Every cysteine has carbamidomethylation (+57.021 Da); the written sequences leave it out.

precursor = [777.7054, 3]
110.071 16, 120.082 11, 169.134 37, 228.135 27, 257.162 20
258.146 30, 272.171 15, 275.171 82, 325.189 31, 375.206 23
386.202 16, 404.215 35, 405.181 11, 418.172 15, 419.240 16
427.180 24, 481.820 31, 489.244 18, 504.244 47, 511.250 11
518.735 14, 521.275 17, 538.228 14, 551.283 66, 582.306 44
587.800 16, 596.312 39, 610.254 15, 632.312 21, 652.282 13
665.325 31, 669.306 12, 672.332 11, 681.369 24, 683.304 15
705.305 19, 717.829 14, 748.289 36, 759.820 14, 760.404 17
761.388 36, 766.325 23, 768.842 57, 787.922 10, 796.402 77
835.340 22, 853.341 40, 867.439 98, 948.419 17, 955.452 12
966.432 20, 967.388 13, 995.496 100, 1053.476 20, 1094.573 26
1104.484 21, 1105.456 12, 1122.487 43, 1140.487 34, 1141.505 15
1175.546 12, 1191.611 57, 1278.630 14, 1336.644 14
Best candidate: DDGHLNNSLSSPVQADVYFPR (confident, 99%)
Calculated monoisotopic mass: 2330.0927 Da
Mass error: +0.7 ppm
Intensity explained: 54%
Cleavages seen: 14 of 20
Protein match: Galectin-related protein (LGALSL, Q3ZCW2)
Location: 15-35
Species: Homo sapiens
Observed mass: 2330.094 Da
Residues whose order the peaks leave open: D1-L5, P20-R21
Peak labels: y2 (272.171), y3 (419.240), y4 (582.306), y5 (681.369), y6 (796.402), y7 (867.439), y8 (995.496), y9 (1094.573), y10 (1191.611), y10++ (596.312), y11 (1278.630), b5 (538.228), b7 (766.325), b8 (853.341), b8++ (427.180), b9 (966.432), b10 (1053.476), b11 (1140.487), y8-H2O++ (489.244), y10-NH3++ (587.800), b7-H2O (748.289), b8-H2O (835.340), b8-H2O++ (418.172), b9-H2O (948.419), b11-H2O (1122.487), internal LN (228.135), internal PVQ (325.189), internal PVQAD (511.250), Imm-H (110.071), Imm-F (120.082)

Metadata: The material is from Homo sapiens. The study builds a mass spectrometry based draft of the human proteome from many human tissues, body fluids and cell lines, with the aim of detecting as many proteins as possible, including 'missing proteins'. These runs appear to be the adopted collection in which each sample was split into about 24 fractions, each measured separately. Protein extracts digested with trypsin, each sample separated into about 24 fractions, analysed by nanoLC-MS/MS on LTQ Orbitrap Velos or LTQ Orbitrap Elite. Spectra were acquired by HCD fragmentation.